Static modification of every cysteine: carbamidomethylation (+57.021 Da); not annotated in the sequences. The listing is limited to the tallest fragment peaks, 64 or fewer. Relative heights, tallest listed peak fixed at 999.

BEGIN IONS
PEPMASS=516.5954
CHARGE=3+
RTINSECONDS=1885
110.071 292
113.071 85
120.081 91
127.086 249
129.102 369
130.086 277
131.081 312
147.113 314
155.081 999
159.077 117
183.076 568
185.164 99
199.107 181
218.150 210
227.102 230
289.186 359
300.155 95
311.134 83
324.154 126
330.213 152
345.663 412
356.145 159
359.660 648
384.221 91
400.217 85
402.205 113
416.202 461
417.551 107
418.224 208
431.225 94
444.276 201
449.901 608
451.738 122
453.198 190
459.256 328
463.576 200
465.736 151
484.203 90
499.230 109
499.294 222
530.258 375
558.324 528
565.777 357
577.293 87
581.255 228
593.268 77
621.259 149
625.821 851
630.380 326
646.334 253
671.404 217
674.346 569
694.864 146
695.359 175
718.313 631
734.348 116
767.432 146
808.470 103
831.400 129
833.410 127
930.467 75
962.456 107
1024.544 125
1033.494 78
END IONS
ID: [+42.0106]-SAPPEEQHLVEAAK
Reliability: 99%
PTMs: acetylation on the N-terminus; Chemical formula: C67H106N18O24; Precursor error: +1.1 ppm; Intensity explained: 49%; Bond coverage: 10 of 13; Protein match: Inactive peptidyl-prolyl cis-trans isomerase FKBP6 (FKBP6, O75344); Residues: 205-218; Observed mass: 1546.764 Da
Fragment ions: imm H 110.071, y1-H2O+ 129.102, y1-NH3+ 130.086, y1+ 147.113, b2-H2O+ 183.076, y2+ 218.150, y3+ 289.186, internal-VEA 300.155, internal-PPE 324.154, internal-PEE 356.145, y7++ 384.221, y4-H2O+ 400.217, y11+++ 417.551, y4+ 418.224, y12+++ 449.901, internal-PPEE 453.198, internal-PEEQ 484.203, b10++ 565.777, y10++ 577.293, internal-PPEEQ 581.255, internal-PEEQH 621.259, y11++ 625.821, y6+ 630.380, y12++ 674.346, internal-PPEEQH 718.313, internal-PEEQHL 734.348, y7+ 767.432, y9+ 1024.544

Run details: Taxon: Homo sapiens. Enzyme used for proteolysis: trypsin. The method of fragmentation was HCD.